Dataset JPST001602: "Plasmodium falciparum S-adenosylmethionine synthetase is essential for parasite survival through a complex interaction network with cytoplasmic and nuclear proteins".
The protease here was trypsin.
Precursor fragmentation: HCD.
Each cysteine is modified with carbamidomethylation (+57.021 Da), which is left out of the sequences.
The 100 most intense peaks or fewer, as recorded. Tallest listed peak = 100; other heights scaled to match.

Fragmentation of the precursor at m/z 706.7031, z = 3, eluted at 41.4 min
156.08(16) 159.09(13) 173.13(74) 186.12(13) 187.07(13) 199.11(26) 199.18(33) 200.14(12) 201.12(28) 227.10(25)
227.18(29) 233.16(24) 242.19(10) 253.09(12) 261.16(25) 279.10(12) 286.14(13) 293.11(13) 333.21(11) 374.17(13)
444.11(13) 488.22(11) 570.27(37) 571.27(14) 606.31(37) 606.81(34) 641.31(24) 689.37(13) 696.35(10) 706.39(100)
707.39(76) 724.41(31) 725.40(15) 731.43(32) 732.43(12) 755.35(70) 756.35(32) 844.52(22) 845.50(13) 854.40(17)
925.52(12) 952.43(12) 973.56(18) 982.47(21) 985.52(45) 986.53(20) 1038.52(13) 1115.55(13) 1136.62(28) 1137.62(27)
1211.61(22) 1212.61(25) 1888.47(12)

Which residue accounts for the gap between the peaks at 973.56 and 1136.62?
gap=163.06; residue=tyrosine (Y); residue mass=163.06

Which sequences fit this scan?
1. HDVFAANVQYELGDLLSVK (confidence 99%)

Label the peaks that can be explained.
b2	253.09
internal-LGD	286.14
y3	333.21
b5	570.27
b5 13C	571.27
b6	641.31
y7	731.43
y7 13C	732.43
b7	755.35
b7 13C	756.35
y8	844.52
y9	973.56
b9	982.47
y10	1136.62
y10 13C	1137.62

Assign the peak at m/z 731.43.
The ion at m/z 731.43 is y7, corresponding to the last 7 residues (GDLLSVK), charge 1+.

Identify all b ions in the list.
b2, b5, b6, b7 and b9.